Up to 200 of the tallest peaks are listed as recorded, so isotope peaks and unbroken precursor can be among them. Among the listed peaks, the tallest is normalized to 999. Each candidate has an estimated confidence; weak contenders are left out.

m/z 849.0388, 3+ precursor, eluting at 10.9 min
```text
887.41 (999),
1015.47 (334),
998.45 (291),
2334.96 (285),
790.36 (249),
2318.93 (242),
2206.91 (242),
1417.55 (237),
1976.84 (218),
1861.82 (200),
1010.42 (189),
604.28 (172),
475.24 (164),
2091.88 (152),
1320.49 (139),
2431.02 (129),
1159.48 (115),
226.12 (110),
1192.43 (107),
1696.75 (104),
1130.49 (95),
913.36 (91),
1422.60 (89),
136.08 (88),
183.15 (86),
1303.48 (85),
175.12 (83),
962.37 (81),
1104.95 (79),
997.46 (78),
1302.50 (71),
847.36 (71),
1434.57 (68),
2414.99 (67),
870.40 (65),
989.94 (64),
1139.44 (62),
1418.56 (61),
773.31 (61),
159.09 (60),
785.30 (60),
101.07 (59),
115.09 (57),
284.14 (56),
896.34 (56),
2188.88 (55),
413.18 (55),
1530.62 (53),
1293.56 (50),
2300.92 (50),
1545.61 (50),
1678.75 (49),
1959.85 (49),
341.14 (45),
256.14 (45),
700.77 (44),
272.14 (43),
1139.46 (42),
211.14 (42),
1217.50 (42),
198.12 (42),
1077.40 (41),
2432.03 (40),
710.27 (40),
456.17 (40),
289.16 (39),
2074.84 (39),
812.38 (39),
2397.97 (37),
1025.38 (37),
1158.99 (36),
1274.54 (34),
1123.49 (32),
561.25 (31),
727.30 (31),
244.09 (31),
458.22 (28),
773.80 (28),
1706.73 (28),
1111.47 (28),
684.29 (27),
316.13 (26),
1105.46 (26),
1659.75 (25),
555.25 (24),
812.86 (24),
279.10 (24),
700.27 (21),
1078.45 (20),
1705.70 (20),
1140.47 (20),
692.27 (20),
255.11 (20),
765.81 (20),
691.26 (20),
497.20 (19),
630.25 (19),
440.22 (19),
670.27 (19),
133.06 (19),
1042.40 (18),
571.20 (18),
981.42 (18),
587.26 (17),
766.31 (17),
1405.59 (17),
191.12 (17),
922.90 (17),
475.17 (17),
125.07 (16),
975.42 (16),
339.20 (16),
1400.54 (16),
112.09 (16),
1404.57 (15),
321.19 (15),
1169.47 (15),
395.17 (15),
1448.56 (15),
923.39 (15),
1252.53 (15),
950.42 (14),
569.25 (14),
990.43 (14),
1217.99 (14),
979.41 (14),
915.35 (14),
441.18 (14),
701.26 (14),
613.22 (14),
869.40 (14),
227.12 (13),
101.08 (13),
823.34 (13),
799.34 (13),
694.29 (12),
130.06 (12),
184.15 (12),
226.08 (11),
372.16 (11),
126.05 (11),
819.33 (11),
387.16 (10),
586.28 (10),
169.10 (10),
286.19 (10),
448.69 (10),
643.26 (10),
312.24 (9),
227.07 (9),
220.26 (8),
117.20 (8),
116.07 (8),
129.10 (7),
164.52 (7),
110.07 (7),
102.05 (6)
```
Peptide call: LPQDDDRPADEYDQPWEWNR [secure]
Elemental formula: C111H153N31O39
Calculated mass: 2544.0942 Da
Error: +0.1 ppm
Matched intensity: 60%
Bonds covered: 16 of 19
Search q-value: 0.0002
Precursor neutral mass: 2544.095 Da
Peak assignments: 175.12 y1, 289.16 y2, 475.24 y3, 604.28 y4, 790.36 y5, 887.41 y6, 1015.47 y7, 1130.49 y8, 1293.56 y9, 1422.60 y10, 1705.70 y13, 1861.82 y14, 1976.84 y15, 2091.88 y16, 2206.91 y17, 2334.96 y18, 211.14 b2, 339.20 b3, 569.25 b5, 684.29 b6, 1123.49 b10, 1252.53 b11, 1530.62 b13, 765.81 b13(2+), 272.14 y2-NH3, 458.22 y3-NH3, 586.28 y4-H2O, 587.26 y4-NH3, 869.40 y6-H2O, 870.40 y6-NH3, 997.46 y7-H2O, 998.45 y7-NH3, 1405.59 y10-NH3, 922.90 y14-NH3(2+), 2074.84 y16-NH3, 2188.88 y17-H2O, 1158.99 y18-H2O(2+), 1159.48 y18-NH3(2+), 2414.99 y19-NH3, 321.19 b3-H2O, 183.15 a2, 198.12 internal-PQ-CO, 226.12 internal-PQ, 244.09 internal-QD, 256.14 internal-PW-CO, 279.10 internal-YD, 284.14 internal-PW, 316.13 internal-WE, 341.14 internal-PQD, 387.16 internal-DDR, 413.18 internal-PWE, 440.22 internal-DRPA, 456.17 internal-PQDD, 571.20 internal-PQDDD, 691.26 internal-PADEYD, 727.30 internal-PQDDDR, 101.07 immonium Q, 102.05 immonium E, 112.09 immonium R-NH3, 136.08 immonium Y, 159.09 immonium W, 184.15 a2+i, 227.12 internal-PQ+i, 766.31 b13(2+)+i

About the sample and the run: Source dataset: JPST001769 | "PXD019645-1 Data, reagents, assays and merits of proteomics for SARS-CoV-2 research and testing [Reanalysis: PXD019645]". Digestion: trypsin. Instrument: Orbitrap Fusion Lumos.